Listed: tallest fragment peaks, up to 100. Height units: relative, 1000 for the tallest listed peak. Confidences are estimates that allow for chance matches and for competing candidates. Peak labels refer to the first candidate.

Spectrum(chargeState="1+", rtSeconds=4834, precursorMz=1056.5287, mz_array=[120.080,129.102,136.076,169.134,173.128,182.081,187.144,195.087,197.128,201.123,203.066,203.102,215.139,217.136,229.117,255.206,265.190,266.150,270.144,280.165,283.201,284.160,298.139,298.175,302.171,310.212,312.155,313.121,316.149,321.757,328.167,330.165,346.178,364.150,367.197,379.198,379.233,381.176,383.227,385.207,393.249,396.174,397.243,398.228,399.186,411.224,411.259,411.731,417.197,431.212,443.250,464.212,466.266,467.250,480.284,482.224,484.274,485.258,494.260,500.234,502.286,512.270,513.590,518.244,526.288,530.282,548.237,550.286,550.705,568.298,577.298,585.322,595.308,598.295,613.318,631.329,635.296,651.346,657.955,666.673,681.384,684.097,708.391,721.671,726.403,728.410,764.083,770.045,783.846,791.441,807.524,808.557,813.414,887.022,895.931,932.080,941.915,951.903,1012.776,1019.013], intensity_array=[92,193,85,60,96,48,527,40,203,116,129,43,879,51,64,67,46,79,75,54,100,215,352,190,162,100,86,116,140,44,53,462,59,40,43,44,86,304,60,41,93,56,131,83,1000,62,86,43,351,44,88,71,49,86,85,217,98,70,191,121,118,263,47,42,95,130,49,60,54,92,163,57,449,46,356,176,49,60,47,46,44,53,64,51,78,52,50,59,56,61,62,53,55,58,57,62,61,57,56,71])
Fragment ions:
m/z 182.081: y1
m/z 313.121: y2
m/z 215.139: b2
m/z 330.165: b3
m/z 417.197: b4
m/z 530.282: b5
m/z 631.329: b6
m/z 399.186: b4-H2O
m/z 512.270: b5-H2O
m/z 613.318: b6-H2O
m/z 726.403: b7-H2O
m/z 187.144: a2
m/z 302.171: a3
m/z 502.286: a5
m/z 298.139: internal LDS-H2O
m/z 316.149: internal LDS
m/z 328.167: internal TLM-H2O
m/z 346.178: internal TLM
m/z 136.076: immonium Y
Proposed sequence: TLDSITLMY
Reliability: 99%
Not ruled out: -
Chemical formula: C47H77N9O16S; Share of listed intensity explained: 44%; From protein: Myotubularin-related protein 9 (MTMR9, Q96QG7); Observed mass: 1055.521 Da; Residues whose order the peaks leave open: T1-L2

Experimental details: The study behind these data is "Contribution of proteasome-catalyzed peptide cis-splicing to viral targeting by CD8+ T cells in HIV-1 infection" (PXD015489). organism=Homo sapiens. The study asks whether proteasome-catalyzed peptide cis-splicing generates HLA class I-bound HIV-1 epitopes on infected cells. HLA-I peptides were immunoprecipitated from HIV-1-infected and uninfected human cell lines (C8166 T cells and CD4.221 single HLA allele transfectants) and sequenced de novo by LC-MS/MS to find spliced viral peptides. No digest: the peptides were measured without adding a protease. Acquired on Orbitrap Fusion Lumos.